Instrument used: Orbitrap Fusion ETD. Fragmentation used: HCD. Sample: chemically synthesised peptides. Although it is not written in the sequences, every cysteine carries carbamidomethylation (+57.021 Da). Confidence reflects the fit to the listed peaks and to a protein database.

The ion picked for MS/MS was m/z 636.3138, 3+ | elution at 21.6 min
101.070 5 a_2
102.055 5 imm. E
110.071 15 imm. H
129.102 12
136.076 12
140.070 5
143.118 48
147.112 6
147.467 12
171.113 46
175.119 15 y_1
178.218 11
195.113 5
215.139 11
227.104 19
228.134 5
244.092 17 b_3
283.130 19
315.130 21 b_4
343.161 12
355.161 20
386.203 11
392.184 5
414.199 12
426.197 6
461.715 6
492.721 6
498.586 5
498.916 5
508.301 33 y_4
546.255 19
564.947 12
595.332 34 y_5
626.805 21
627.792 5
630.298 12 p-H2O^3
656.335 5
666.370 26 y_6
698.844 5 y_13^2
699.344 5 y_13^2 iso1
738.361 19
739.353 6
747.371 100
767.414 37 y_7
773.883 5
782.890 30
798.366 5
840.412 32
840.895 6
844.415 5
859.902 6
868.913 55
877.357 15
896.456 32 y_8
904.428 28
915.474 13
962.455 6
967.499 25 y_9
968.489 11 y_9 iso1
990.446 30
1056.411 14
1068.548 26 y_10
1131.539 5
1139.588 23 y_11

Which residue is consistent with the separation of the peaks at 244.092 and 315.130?
Gap 71.038: alanine (A), residue mass 71.037.

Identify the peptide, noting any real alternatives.
AGDAPVEQATAETASPVHR - high

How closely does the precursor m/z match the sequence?
Calculation gives m/z 636.3133, hence an error of +0.8 ppm.